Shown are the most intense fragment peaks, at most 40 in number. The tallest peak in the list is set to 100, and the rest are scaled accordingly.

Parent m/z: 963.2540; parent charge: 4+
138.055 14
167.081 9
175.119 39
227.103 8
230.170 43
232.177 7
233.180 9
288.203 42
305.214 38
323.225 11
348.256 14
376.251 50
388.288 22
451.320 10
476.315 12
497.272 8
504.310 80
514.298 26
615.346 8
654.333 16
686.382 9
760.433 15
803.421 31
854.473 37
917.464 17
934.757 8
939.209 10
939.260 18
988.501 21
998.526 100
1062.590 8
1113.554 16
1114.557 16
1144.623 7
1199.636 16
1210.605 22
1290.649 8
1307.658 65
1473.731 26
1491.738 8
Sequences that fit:
1) [TMTpro]-AQPSDNAPAK[TMTpro]GNK[TMTpro]S[Phospho]PSPPDGSPAATPEIR - 60%
2) [TMTpro]-AQPSDNAPAK[TMTpro]GNK[TMTpro]SPS[Phospho]PPDGSPAATPEIR - 35%
Localization is not certain.
Organism: Homo sapiens
Measured neutral mass: 3848.987 Da
Fragment assignments (first sequence):
y1: 175.119
internal PE: 227.103
y2: 288.203
whole tag: 305.214
a1: 348.256
b1: 376.251
a2: 476.315
y4-NH3: 497.272
b2: 504.310
y4: 514.298
y5: 615.346
y13(2+): 654.333
y6: 686.382
b5: 803.421
y8: 854.473
b6: 917.464
b7: 988.501
y10: 998.526
y11: 1113.554
y11 iso1: 1114.557
y12: 1210.605
y13: 1307.658
y15-H2O: 1473.731
y15: 1491.738

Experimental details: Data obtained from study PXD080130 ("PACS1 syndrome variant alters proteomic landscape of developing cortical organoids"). The sample material stems from Homo sapiens. Conditions of this sample: material: cortical organoids. Proteins were subjected to digestion with trypsin. Instrument: Orbitrap Fusion Lumos (fragmentation by HCD).